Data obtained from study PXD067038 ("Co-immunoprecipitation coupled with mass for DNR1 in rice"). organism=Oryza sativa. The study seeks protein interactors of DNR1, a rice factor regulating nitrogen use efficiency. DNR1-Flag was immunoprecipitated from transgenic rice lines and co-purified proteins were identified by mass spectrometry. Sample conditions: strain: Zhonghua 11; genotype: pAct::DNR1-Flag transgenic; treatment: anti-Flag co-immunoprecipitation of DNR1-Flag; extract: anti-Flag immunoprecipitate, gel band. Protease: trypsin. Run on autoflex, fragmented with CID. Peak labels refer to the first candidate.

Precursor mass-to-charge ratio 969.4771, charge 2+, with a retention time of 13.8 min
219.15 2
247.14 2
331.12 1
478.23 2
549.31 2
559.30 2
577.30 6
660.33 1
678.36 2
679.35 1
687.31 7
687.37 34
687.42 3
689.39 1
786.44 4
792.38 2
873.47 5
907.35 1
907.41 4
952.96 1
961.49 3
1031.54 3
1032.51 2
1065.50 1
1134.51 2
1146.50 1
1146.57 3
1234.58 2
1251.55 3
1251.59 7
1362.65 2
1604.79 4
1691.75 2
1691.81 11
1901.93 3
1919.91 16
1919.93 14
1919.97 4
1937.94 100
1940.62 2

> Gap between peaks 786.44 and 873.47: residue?
Measured gap 87.03 versus residue mass 87.03: a match to serine (S).

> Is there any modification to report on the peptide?
No modifications to list.

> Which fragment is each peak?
{"219.15": "a2", "247.14": "b2", "331.12": "int TND", "478.23": "b5", "549.31": "a6", "577.30": "b6", "660.33": "b7-18", "678.36": "b7", "687.37": "y6", "786.44": "y7", "792.38": "b8", "873.47": "y8", "907.41": "b9", "1031.54": "y10", "1065.50": "b11", "1134.51": "b12-18", "1146.57": "y11", "1234.58": "b13-17", "1251.59": "b13", "1604.79": "y16", "1691.81": "y17", "1937.94": "parent"}

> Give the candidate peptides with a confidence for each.
FVSSGVTNDGTSVPQSVEK
P(correct): 99%

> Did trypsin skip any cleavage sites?
The peptide contains none.